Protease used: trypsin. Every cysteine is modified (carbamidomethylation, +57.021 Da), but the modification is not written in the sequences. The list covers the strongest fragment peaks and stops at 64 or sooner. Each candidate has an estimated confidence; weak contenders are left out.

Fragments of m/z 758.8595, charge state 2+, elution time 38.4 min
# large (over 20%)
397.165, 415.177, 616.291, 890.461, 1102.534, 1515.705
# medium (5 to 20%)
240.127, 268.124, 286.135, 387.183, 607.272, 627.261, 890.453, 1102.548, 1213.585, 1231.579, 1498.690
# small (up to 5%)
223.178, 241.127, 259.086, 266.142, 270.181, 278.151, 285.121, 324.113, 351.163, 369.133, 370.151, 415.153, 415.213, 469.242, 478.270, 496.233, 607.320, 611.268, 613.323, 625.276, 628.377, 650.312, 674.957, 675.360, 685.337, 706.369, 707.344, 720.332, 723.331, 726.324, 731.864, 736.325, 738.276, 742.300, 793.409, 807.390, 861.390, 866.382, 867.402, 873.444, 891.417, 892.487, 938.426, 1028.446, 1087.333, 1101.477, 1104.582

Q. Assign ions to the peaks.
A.
mz,ion
278.15,y2
478.27,y4
607.32,y5
706.37,y6
793.41,y7
890.46,y8
1102.55,y10
1231.58,y11
616.29,y11^2
286.14,b3
415.18,b4
627.26,b6
873.44,y8-NH3
1213.59,y11-H2O
685.34,y13-H2O^2
268.12,b3-H2O
397.17,b4-H2O
387.18,a4
625.28,int(PDPSVE)

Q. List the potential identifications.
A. {"EGVEPDPSVETVMK": "99%"}

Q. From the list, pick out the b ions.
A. b3, b4 and b6.

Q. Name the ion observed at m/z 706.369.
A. The peak at m/z 706.369 is y6: the last 6 residues (VETVMK), charge 1+.

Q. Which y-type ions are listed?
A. y2, y4, y5, y6, y7, y8, y10 and y11.

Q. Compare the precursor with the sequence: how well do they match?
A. Theory gives m/z 758.8636; the error is then -5.4 ppm.